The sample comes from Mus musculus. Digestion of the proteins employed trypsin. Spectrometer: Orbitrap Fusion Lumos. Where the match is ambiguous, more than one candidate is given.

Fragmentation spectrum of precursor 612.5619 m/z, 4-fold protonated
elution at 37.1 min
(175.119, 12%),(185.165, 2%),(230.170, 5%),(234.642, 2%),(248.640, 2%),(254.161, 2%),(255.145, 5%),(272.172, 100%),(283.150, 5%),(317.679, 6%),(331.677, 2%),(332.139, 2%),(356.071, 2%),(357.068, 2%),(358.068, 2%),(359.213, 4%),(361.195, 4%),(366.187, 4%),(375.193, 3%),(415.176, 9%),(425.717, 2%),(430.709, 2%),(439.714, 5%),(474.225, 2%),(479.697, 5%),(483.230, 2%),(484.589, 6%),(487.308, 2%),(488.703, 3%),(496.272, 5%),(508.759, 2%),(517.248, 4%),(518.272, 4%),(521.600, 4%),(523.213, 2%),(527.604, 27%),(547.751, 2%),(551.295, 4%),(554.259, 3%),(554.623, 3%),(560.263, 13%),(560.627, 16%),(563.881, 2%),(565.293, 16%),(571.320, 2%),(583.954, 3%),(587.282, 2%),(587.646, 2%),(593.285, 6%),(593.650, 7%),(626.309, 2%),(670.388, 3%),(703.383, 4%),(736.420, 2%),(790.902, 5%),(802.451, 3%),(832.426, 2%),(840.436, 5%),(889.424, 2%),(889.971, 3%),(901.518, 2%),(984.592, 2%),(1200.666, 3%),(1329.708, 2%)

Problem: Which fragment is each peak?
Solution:
m/z 175.119: y(1)
m/z 230.170: cleaved tag
m/z 248.640: b(2)²⁺
m/z 254.161: y(2)-H2O
m/z 255.145: y(2)-NH3
m/z 272.172: y(2)
m/z 283.150: b(3)-H3PO4²⁺
m/z 331.677: b(4)-H3PO4²⁺
m/z 332.139: b(3)²⁺
m/z 359.213: b(1)
m/z 375.193: b(5)-H3PO4²⁺
m/z 415.176: b(5)-H2O²⁺
m/z 439.714: b(6)-H3PO4²⁺
m/z 479.697: b(6)-H2O²⁺
m/z 483.230: b(7)-H3PO4²⁺
m/z 487.308: int(EK(tmt))
m/z 488.703: b(6)²⁺
m/z 496.272: b(2)
m/z 517.248: b(9)³⁺
m/z 523.213: b(7)-H2O²⁺
m/z 547.751: b(8)-H3PO4²⁺
m/z 560.263: b(10)³⁺
m/z 565.293: b(3)-H3PO4
m/z 571.320: y(5)
m/z 593.285: b(11)³⁺
m/z 626.309: b(12)³⁺
m/z 670.388: y(6)
m/z 703.383: int(ESEK(tmt))
m/z 736.420: y(11)²⁺
m/z 790.902: b(10)-H3PO4²⁺
m/z 840.436: b(11)-H3PO4²⁺
m/z 889.424: b(11)²⁺
m/z 889.971: b(12)-H3PO4²⁺

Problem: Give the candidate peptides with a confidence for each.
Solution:
#1 (tmt)-EHS(ph)PSESEK(tmt)EVVIADPR (near certain)